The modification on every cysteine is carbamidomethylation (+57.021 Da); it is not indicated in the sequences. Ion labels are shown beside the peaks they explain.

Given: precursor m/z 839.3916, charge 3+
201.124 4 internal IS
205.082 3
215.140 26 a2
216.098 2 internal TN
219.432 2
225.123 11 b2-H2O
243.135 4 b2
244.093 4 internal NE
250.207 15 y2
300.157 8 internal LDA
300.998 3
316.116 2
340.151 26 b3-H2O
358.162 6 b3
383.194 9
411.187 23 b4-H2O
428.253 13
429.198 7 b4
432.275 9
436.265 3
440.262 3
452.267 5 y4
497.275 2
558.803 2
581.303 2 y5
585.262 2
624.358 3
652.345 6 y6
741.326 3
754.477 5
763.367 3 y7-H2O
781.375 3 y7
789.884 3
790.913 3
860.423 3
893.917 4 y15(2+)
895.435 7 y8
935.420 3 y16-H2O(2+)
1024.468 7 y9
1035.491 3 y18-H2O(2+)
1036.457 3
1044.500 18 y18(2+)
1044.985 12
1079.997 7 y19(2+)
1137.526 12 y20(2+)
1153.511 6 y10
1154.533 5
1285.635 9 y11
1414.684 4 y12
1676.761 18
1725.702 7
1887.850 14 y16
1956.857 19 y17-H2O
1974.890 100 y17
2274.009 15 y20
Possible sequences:
  ELDAISTNEEEK[+4.0251]EENEAESDVK[+4.0251] - 99%
Mods: a SILAC label on K12 and a SILAC label on K22
Molecular formula: C101H154[2H]8N26O48
Source protein: DNA primase small subunit (PRIM1, P49642)
Neutral mass: 2515.153 Da

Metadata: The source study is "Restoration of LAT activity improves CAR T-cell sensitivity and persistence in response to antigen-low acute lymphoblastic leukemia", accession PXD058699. Sample source (organism): Homo sapiens. Peptides were produced with trypsin as the protease. Run on Q Exactive HF-X. Charge deconvolution was applied to those fragments whose charge was readable.